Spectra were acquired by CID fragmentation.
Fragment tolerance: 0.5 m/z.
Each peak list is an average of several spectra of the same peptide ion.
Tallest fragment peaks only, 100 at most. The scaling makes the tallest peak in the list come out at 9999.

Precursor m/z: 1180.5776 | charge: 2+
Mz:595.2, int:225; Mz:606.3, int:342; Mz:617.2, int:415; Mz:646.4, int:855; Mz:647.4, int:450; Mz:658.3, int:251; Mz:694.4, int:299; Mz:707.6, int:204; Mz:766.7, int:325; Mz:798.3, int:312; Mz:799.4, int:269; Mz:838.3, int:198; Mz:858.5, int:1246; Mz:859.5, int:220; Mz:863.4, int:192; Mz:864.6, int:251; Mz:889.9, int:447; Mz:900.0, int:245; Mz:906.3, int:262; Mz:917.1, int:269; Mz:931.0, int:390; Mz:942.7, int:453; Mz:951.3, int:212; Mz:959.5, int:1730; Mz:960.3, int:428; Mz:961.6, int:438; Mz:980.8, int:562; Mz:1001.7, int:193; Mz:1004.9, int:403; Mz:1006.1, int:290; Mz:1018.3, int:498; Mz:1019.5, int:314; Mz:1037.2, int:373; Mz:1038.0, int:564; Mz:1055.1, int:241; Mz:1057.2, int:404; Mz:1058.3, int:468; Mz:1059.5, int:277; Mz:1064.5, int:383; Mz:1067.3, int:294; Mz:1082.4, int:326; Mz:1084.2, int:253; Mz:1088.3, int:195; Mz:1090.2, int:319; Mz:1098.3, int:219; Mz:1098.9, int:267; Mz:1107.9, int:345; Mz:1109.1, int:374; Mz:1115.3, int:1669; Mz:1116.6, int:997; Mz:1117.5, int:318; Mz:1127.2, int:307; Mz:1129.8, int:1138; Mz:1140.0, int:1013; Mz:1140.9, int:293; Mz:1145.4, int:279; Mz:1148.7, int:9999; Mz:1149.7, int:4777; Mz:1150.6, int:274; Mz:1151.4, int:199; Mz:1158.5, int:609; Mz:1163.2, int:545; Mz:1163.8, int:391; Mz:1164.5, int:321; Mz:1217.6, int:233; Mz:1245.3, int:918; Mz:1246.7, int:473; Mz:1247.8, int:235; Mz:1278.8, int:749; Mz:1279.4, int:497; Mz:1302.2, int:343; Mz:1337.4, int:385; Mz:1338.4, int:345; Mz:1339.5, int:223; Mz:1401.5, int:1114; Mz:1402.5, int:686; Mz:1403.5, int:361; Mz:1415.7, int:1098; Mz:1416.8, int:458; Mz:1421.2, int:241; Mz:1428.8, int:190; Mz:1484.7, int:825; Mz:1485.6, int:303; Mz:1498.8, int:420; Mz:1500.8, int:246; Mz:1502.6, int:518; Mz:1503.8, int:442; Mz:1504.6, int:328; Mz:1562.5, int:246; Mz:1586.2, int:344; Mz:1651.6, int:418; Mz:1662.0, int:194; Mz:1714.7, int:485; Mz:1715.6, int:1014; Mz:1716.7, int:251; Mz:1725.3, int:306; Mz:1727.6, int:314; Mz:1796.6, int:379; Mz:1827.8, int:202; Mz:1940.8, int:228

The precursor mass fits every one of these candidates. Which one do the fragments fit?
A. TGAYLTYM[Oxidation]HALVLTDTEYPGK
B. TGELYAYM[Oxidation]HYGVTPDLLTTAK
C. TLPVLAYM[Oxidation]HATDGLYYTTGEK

B; TGELYAYM[Oxidation]HYGVTPDLLTTAK.

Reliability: 99%
Marked peaks:
b6-H2O 617.2
y6 646.4
y6 M+1 647.4
b7 798.3
y8 858.5
y8 M+1 859.5
y9 959.5
b9-H2O 1064.5
b9 1082.4
y20^2+ 1129.8
b10 1245.3
b12 1401.5
b12 M+1 1402.5
y13 1415.7
y13 M+1 1416.8
b13-H2O 1484.7
b13-H2O M+1 1485.6
b13 1502.6
b15 1714.7
b16 1827.8
b17 1940.8